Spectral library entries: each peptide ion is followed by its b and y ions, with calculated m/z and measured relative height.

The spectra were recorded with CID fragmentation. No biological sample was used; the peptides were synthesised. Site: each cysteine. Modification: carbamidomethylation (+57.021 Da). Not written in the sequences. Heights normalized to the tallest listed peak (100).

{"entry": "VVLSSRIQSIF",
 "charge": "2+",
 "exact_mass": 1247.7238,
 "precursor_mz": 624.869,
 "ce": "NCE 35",
 "peakList": [[607.345, 100, "y5"], [542.330, 77, "b10++"], [883.536, 68, "b8"], [486.292, 29, "b5"], [970.568, 25, "b9"], [494.261, 24, "y4"], [755.477, 23, "b7"], [469.259, 21, "y8++"], [525.801, 20, "y9++"], [366.202, 14, "y3"], [575.335, 13, "y10++"], [1050.594, 12, "y9"], [937.510, 11, "y8"], [642.393, 8, "b6"], [1083.652, 8, "b10"], [763.446, 6, "y6"], [850.478, 6, "y7"], [199.144, 5, "b2"], [279.170, 5, "y2"], [312.228, 5, "b3"], [399.260, 5, "b4"], [442.272, 5, "b8++"], [378.242, 4, "b7++"], [425.743, 1, "y7++"]]}

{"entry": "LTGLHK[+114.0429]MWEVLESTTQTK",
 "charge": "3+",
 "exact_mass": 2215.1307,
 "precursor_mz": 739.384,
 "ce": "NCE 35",
 "peakList": [[711.882, 100, "b11++"], [655.340, 65, "b10++"], [794.389, 45, "y7"], [665.346, 43, "y6"], [907.473, 37, "y8"], [776.403, 35, "b12++"], [605.805, 25, "b9++"], [726.856, 18, "y12++"], [578.314, 16, "y5"], [661.335, 15, "y11++"], [870.443, 15, "b14++"], [1035.520, 13, "b17++"], [477.267, 12, "y4"], [1006.542, 12, "y9"], [541.284, 11, "b8++"], [916.454, 11, "y14++"], [819.919, 10, "b13++"], [895.482, 9, "b7"], [454.240, 7, "y8++"], [1001.507, 7, "y16++"], [376.219, 5, "y3"], [847.925, 5, "y13++"], [984.996, 5, "b16++"], [382.724, 4, "b6++"], [503.774, 4, "y9++"], [568.296, 4, "y10++"], [764.441, 4, "b6"], [1135.584, 4, "y10"], [248.160, 3, "y2"], [522.303, 3, "b5"], [920.967, 3, "b15++"], [972.996, 3, "y15++"], [1081.561, 3, "b8"], [1210.604, 3, "b9"], [261.655, 2, "b5++"], [272.160, 2, "b3"], [333.177, 2, "y6++"], [385.245, 2, "b4"], [397.698, 2, "y7++"], [448.245, 2, "b7++"], [1052.031, 2, "y17++"], [1309.672, 1, "b10"]]}

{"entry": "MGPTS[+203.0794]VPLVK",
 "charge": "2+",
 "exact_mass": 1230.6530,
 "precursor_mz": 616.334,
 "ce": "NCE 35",
 "peakList": [[522.303, 100, "y8++"], [456.318, 39, "y4"], [555.386, 32, "y5"], [550.814, 11, "y9++"], [473.776, 10, "y7++"], [387.170, 8, "b4"], [845.498, 8, "y6"], [1100.620, 7, "y9"], [286.122, 6, "b3"], [1043.598, 4, "y8"], [246.181, 3, "y2"], [359.265, 3, "y3"], [776.349, 3, "b6"], [189.069, 2, "b2"], [946.546, 2, "y7"], [986.486, 1, "b8"]]}

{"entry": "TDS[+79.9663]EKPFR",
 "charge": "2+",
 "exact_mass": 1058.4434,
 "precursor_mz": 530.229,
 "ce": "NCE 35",
 "peakList": [[419.240, 100, "y3"], [422.192, 62, "y6++"], [513.123, 35, "b4"], [676.378, 34, "y5"], [547.335, 22, "y4"], [479.705, 17, "y7++"], [641.218, 17, "b5"], [175.119, 13, "y1"], [217.082, 13, "b2"], [384.080, 11, "b3"], [443.173, 8, "b7++"], [322.187, 7, "y2"], [738.271, 7, "b6"], [843.376, 7, "y6"], [885.339, 6, "b7"], [338.692, 5, "y5++"], [274.171, 2, "y4++"], [369.639, 2, "b6++"], [321.113, 1, "b5++"]]}

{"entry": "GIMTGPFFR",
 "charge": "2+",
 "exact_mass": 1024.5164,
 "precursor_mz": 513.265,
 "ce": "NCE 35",
 "peakList": [[428.213, 100, "y7++"], [724.378, 45, "y6"], [623.330, 44, "y5"], [566.309, 29, "y4"], [403.201, 28, "b4"], [855.418, 28, "y7"], [460.222, 17, "b5"], [484.755, 17, "y8++"], [302.153, 12, "b3"], [171.113, 6, "b2"], [322.187, 2, "y2"], [469.256, 2, "y3"], [851.412, 2, "b8"], [175.119, 1, "y1"], [704.344, 1, "b7"]]}

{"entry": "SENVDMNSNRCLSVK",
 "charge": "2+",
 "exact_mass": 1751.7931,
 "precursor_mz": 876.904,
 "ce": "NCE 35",
 "peakList": [[604.797, 100, "y10++"], [1208.587, 78, "y10"], [1422.683, 74, "y12"], [963.504, 67, "y8"], [606.328, 63, "y5"], [1307.510, 63, "b11"], [333.213, 59, "y3"], [1077.547, 56, "y9"], [662.311, 52, "y11++"], [833.388, 52, "y14++"], [331.125, 48, "b3"], [545.220, 48, "b5"], [430.193, 44, "b4"], [762.429, 41, "y6"], [754.317, 33, "b13++"], [1147.480, 30, "b10"], [1323.614, 30, "y11"], [1420.594, 30, "b12"], [676.261, 26, "b6"], [711.845, 26, "y12++"], [790.304, 26, "b7"], [446.297, 22, "y4"], [482.256, 22, "y8++"], [654.259, 22, "b11++"], [574.243, 19, "b10++"], [803.851, 19, "b14++"], [1507.626, 15, "b13"], [1606.695, 15, "b14"], [710.801, 11, "b12++"], [991.379, 11, "b9"], [539.277, 7, "y9++"], [438.740, 4, "y7++"]]}

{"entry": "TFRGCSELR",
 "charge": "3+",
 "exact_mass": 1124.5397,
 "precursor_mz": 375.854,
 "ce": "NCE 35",
 "peakList": [[439.219, 100, "y7++"], [512.753, 92, "y8++"], [288.203, 39, "y2"], [504.278, 35, "y4"], [417.246, 16, "y3"], [249.123, 12, "b2"], [332.658, 9, "y5++"], [419.679, 9, "b7++"], [252.642, 8, "y4++"], [175.119, 7, "y1"], [405.224, 7, "b3"], [361.169, 6, "y6++"], [355.158, 5, "b6++"], [622.277, 5, "b5"], [462.246, 4, "b4"], [203.116, 3, "b3++"], [311.642, 3, "b5++"], [476.221, 2, "b8++"], [664.308, 1, "y5"], [721.330, 1, "y6"]]}